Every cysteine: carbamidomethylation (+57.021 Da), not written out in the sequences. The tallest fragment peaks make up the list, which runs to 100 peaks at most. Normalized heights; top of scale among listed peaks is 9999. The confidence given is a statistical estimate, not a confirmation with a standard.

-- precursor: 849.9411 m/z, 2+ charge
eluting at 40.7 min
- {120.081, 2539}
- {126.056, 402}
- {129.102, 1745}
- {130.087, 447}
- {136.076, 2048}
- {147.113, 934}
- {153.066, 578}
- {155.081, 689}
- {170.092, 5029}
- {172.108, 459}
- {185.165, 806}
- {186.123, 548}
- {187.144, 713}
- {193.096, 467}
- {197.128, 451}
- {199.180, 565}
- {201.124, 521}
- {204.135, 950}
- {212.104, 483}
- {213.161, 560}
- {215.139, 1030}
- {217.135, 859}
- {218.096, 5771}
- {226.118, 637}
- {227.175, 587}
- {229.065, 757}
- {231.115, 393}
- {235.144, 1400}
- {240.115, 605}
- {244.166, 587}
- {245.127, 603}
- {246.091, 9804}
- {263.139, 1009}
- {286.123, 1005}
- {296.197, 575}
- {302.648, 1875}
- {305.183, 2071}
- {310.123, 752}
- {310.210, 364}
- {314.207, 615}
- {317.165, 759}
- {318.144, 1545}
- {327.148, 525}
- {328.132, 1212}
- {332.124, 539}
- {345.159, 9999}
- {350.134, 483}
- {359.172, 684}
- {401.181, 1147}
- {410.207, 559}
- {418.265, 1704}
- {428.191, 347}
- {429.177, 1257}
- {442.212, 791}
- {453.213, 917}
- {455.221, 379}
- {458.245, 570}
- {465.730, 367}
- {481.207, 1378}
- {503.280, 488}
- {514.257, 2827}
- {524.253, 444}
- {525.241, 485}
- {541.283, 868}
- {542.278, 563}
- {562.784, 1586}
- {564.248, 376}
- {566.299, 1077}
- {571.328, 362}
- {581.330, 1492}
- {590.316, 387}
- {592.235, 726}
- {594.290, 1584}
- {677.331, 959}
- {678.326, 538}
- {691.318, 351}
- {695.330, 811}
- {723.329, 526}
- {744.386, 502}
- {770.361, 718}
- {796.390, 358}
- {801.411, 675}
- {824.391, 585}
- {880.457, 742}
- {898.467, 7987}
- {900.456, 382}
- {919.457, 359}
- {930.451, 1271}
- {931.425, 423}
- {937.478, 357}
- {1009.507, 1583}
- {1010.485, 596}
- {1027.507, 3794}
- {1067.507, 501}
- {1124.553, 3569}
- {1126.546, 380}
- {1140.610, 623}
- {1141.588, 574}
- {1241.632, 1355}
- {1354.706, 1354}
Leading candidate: NMVLTIEPGYYLTGK
Confidence: 0.99
Molecular formula: C78H123N17O23S; Matched intensity: 61%; Backbone bonds with an ion: 13 of 14; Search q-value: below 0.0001; Protein match: Xaa pro aminopeptidase (EmuJ_000864100, A0A068YFP8); Location: 542-556; Neutral mass: 1697.868 Da; Residues the ladder does not order: N1-M2
Identified fragments: {"129.102": "y1-H2O", "130.087": "y1-NH3", "136.076": "immonium Y", "147.113": "y1", "155.081": "internal-PG", "185.165": "internal-VL-CO", "186.123": "y2-H2O", "187.144": "internal-LT-CO", "197.128": "internal-LT-H2O", "204.135": "y2", "213.161": "internal-VL", "215.139": "internal-LT", "218.096": "a2", "229.065": "b2-NH3", "231.115": "internal-MV", "246.091": "b2", "296.197": "internal-VLT-H2O", "305.183": "y3", "314.207": "internal-VLT", "317.165": "a3", "318.144": "internal-PGY", "327.148": "b3-H2O", "328.132": "b3-NH3", "345.159": "b3", "418.265": "y4", "458.245": "b4", "481.207": "internal-PGYY", "514.257": "y9^2+", "541.283": "b5-H2O", "581.330": "y5", "594.290": "internal-PGYYL", "744.386": "y6", "801.411": "b7", "880.457": "b8-H2O", "898.467": "b8", "937.478": "b9-H2O", "1009.507": "y9-H2O", "1010.485": "y9-NH3", "1027.507": "y9", "1140.610": "y10", "1241.632": "y11", "1354.706": "y12"}

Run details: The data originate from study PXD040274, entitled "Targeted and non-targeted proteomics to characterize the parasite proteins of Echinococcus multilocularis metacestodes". This sample is of Echinococcus multilocularis origin. The sample: material: metacestode vesicle tissue; method: nanoLC C18, Q Exactive, data-dependent label-free. The protein sample was treated with trypsin for digestion. Note that fragmentation was by HCD.